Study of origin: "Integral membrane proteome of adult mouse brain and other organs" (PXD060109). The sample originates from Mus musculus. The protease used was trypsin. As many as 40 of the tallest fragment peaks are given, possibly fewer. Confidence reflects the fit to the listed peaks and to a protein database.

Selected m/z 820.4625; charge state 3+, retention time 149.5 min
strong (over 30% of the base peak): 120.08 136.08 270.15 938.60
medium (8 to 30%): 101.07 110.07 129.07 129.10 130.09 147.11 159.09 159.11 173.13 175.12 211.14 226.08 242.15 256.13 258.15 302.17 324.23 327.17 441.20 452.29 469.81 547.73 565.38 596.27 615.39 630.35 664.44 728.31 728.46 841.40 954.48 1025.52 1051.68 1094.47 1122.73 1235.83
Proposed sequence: [Formyl]-LQNPDLDSEALLALPLLQLVQK
Match probability: 0.35
Neutral mass: 2458.366 Da
Annotated peaks:
ion	m/z
Q immonium	101.07
y1-H2O	129.10
y1-NH3	130.09
y1	147.11
int(LP)	211.14
a2	242.15
y2-NH3	258.15
b2	270.15
int(LPL)	324.23
int(PLLQ)	452.29
y8^2	469.81
int(PLLQL)	565.38
b5	596.27
y5	615.39
int(PLLQLV)	664.44
y6	728.46
y8	938.60
y9	1051.68
b10-NH3	1094.47
y10	1122.73
y11	1235.83